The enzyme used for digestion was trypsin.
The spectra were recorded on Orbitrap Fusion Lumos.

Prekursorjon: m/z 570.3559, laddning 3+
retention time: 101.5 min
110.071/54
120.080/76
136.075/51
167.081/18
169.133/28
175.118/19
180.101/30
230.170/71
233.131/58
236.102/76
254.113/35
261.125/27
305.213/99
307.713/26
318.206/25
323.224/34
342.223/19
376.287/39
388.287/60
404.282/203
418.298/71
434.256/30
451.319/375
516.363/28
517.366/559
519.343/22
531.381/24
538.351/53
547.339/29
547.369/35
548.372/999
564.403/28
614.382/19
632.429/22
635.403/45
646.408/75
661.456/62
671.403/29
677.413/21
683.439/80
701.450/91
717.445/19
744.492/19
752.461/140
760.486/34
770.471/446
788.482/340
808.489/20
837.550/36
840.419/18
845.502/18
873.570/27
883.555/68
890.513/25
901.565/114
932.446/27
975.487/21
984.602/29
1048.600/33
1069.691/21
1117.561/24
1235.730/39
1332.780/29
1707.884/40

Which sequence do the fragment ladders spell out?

Precursor at m/z 570.3559 and 3+, hence neutral mass 1708.046 Da.

y series, C-terminal residue first, counted from water plus a proton (19.018):
y1 451.319: +432.301 = K(+304.21)
y2 548.372: +97.053 = P
y3 661.456: +113.084 = L/I
y4 808.489: +147.033 = M(+15.99)
What remains between the final y ion and the whole peptide (MH+)? 900.56 = a gap, left open

b series, read from the N-terminus, starting from a proton (1.007):
b1 404.282: +403.275 = V with the terminal +304.21
b2 517.366: +113.084 = L/I
b4 701.450: +184.084 = a gap consistent with P + S
b5 788.482: +87.032 = S
b6 901.565: +113.083 = L/I
b7 1048.600: +147.035 = M(+15.99)
Final b -> MH+ less water: 642.44 = a gap, left open

Partial sequence: (tmtpro)-VL[184.084]SLM(ox)LPK(tmtpro). L stands for leucine or isoleucine, which have the same mass.

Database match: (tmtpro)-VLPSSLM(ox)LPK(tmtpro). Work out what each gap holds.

184.084 Da is PS, whose residues add up to 184.085.
The whole peptide comes to 1708.045 Da, against 1708.046 measured.

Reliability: confident
Annotation: y2 = 548.372, b2 = 517.366, b5-H2O = 770.471, y1 = 451.319, b5 = 788.482, b1 = 404.282, b6 = 901.565, cleaved tag = 305.213, b4 = 701.450, b4-H2O = 683.439, b6-H2O = 883.555, y3 = 661.456, int(LM(ox)-CO) = 233.131, a1 = 376.287, a5 = 760.486, b7 = 1048.600, b7-CH4SO = 984.602, a6 = 873.570, int(LM(ox)) = 261.125, y4 = 808.489, y4-CH4SO = 744.492